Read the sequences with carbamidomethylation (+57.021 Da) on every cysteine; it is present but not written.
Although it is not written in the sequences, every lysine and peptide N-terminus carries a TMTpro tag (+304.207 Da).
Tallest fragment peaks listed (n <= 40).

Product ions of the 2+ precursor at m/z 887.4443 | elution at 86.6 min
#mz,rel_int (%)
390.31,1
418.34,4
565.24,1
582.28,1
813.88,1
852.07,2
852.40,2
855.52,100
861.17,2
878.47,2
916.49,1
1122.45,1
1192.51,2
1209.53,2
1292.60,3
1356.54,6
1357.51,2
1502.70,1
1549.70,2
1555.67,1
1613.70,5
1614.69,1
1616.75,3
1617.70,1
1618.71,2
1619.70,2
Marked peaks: y10+ = 1356.54; b1+ = 418.34; y9+ = 1209.53; y10+ iso1 = 1357.51; y4+ = 582.28; b9+ = 1502.70; b5+ = 916.49; a1+ = 390.31
Candidate: IFSYTFEM[Oxidation]YPR
ID confidence: 90%
Mods: oxidation on M8
Error: -1.6 ppm
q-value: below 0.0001
Source protein: Zinc carboxypeptidase (KY5_5133c, A0A291QEK4)
Residues: 388-398
Protein's organism: Streptomyces formicae
Observed mass: 1772.874 Da
Stretches of unproven order: S3-T5, F6-E7, M8-Y9, P10-R11

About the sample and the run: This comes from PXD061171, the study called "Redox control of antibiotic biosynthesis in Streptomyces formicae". The sample analysed here came from Streptomyces formicae. Recorded for this sample: material: whole-cell biomass; medium: SFM agar; time: 5 days growth. Enzymatic digestion was performed using trypsin. The fragmentation method was CID, and the measurements were made on Orbitrap Eclipse. Fragment tolerance: 0.5 m/z.